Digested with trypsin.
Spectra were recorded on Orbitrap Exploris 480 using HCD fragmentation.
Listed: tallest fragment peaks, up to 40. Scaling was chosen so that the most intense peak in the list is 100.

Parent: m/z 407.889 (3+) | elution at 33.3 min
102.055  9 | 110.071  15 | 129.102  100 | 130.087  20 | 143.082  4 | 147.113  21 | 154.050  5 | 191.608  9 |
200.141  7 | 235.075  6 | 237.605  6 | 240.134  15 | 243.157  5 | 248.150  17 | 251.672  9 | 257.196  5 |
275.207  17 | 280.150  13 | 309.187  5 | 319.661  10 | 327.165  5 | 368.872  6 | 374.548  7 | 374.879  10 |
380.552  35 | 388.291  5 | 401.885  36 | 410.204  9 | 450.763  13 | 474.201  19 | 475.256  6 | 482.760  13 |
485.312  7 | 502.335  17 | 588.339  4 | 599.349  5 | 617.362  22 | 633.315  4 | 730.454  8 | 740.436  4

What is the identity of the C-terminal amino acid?
Lysine, K.

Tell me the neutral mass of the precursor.
1220.645 Da, obtained as 3 × (m/z − 1.00728).

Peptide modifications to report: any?
Yes. On the peptide: oxidation on M4.

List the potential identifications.
EKSM[Oxidation]IDNIKK (0.99)

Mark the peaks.
  129.102 y1-18
  401.885 precursor-18(3+)
  617.362 y5
  147.113 y1
  130.087 y1-17
  474.201 b4-18
  502.335 y4
  275.207 y2
  240.134 b2-18
  482.760 y8(2+)
  450.763 y8-64(2+)
  251.672 y4(2+)
  102.055 a1
  730.454 y6
  485.312 y4-17
  237.605 b4-18(2+)
  235.075 int(SM[Oxidation])
  599.349 y5-18
  327.165 b3-18
  257.196 y2-18
  388.291 y3
  243.157 y4-17(2+)
  309.187 y5(2+)

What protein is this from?
Uncharacterized protein (DWX27_04630, A0A412PDD9, Bacteroides intestinalis), residues 232 to 241 (not unique: other genes encoding it, 3).